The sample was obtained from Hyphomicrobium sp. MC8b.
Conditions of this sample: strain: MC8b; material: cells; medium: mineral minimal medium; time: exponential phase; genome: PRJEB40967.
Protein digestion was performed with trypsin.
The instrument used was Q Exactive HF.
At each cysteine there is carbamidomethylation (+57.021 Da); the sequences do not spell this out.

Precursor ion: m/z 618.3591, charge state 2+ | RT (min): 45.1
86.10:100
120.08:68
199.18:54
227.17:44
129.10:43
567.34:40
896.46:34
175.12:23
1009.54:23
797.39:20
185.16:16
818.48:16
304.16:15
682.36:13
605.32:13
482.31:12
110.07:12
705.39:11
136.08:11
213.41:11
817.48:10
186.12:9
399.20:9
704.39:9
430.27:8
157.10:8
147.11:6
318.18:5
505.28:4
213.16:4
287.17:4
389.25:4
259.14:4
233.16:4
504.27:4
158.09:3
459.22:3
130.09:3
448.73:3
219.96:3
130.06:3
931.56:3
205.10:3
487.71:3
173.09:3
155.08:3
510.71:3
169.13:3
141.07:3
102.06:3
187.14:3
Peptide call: ILIVDDHGVVR
How sure: 0.99
Modified residues: none; Mass error: +0.2 ppm; Share of listed intensity explained: 64%; Observed mass: 1234.704 Da; Residues the ladder does not order: G8-V10
Matched peaks: imm(L/I) (86.10), imm(H) (110.07), int(GV-CO) (129.10), int(GV) (157.10), y(1)-NH3+ (158.09), y(1)+ (175.12), int(IV-CO) (185.16), a(2)+ (199.18), int(IV) (213.16), b(2)+ (227.17), y(7)++ (399.20), y(4)+ (430.27), y(8)++ (448.73), y(9)++ (505.28), y(5)+ (567.34), y(6)+ (682.36), y(7)+ (797.39), y(8)+ (896.46), y(9)+ (1009.54)